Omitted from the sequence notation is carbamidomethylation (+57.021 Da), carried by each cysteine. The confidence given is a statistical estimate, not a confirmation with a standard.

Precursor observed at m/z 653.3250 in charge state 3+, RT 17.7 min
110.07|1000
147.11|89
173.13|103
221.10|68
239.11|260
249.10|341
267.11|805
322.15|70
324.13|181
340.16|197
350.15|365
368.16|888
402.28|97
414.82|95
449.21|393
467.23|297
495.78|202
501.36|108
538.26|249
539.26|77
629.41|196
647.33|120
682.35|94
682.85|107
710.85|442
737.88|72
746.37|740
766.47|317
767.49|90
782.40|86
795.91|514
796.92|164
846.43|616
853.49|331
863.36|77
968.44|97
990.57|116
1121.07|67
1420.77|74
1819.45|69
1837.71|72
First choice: [+42.0106]-SHTVAGGGSGDHSHQVRVK
How sure: high
Error: +0.9 ppm
Protein match: Protein kinase C iota type (PRKCI, P41743)
Species: Homo sapiens
Precursor neutral mass: 1956.953 Da
Order not fixed by the main ion series: S1-H2, G6-D11, R17-V18
What each peak is: 147.11 (y1), 402.28 (y3), 501.36 (y4), 629.41 (y5), 766.47 (y6), 853.49 (y7), 495.78 (y8^2), 710.85 (y14^2), 746.37 (y15^2), 795.91 (y16^2), 846.43 (y17^2), 267.11 (b2), 368.16 (b3), 467.23 (b4), 538.26 (b5), 249.10 (b2-H2O), 350.15 (b3-H2O), 449.21 (b4-H2O), 239.11 (a2), 340.16 (a3), 647.33 (precursor-H2O^3), 110.07 (imm H)

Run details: Sampled organism(s): Homo sapiens. The technique used to fragment the peptides was HCD.